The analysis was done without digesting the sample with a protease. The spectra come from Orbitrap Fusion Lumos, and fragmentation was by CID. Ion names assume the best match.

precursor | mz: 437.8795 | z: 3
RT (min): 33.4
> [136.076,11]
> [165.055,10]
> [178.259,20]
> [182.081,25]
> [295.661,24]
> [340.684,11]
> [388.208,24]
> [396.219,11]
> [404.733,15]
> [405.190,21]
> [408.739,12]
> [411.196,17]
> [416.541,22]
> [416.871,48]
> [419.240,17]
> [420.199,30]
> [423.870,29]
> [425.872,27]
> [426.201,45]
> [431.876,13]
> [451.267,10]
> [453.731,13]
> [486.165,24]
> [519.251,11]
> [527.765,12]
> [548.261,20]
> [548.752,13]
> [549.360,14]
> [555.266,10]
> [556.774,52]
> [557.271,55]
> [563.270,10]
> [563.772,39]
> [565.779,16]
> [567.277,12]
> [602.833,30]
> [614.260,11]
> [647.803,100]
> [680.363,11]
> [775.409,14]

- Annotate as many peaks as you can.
    182.08 y1
  567.28 y4
  680.36 y5
  340.68 y5++
  404.73 y6++
  527.77 y8++
  565.78 b9++
  396.22 y6-NH3++
  453.73 y7-NH3++
  519.25 y8-NH3++
  486.17 b4-H2O
  614.26 b5-H2O
  556.77 b9-H2O++
  557.27 b9-NH3++
  431.88 precursor-H2O+++
  136.08 imm Y

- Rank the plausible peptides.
  QEMDKLKEQY 0.99

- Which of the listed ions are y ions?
  y1, y4, y5, y6 and y8.

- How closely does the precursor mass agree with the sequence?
  The calculated value is m/z 437.8798, and the resulting error is -0.7 ppm.

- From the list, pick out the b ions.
  b9.

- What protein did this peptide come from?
  Cingulin-like protein 1 (CGNL1, Q0VF96), residues 776 to 785.